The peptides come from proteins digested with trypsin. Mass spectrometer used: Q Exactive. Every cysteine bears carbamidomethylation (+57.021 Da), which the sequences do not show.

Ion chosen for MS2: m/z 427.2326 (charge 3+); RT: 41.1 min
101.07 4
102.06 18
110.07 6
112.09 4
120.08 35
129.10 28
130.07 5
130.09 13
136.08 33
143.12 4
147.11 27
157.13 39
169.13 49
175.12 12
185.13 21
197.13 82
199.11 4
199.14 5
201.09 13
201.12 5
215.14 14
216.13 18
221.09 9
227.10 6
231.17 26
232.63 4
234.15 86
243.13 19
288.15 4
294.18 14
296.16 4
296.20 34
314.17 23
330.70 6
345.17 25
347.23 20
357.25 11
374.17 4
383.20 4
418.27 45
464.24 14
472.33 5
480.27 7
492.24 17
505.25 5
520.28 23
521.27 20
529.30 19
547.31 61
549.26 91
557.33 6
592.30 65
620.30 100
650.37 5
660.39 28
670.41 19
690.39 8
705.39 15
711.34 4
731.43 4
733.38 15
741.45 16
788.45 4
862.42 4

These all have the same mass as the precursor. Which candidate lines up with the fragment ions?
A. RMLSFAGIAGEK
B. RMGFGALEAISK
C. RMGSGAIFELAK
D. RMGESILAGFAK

Answer: B (RMGFGALEAISK).

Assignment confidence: very strong
Identified fragments: 102.06 is E immonium, 112.09 is R-NH3 immonium, 120.08 is F immonium, 129.10 is y(1)-H2O, 130.09 is y(1)-NH3, 147.11 is y(1), 157.13 is int. AL-CO, 185.13 is int. AL, 201.09 is int. EA, 201.12 is y(4)-NH3++, 215.14 is int. LE-CO, 216.13 is y(2)-H2O, 234.15 is y(2), 243.13 is int. LE, 288.15 is b(2), 296.16 is int. ALE-H2O, 314.17 is int. ALE, 330.70 is y(6)++, 345.17 is b(3), 347.23 is y(3), 418.27 is y(4), 464.24 is a(4), 492.24 is b(4), 529.30 is y(5)-H2O, 547.31 is y(5), 549.26 is b(5), 592.30 is a(6), 620.30 is b(6), 660.39 is y(6), 705.39 is a(7), 731.43 is y(7), 733.38 is b(7), 788.45 is y(8), 862.42 is b(8)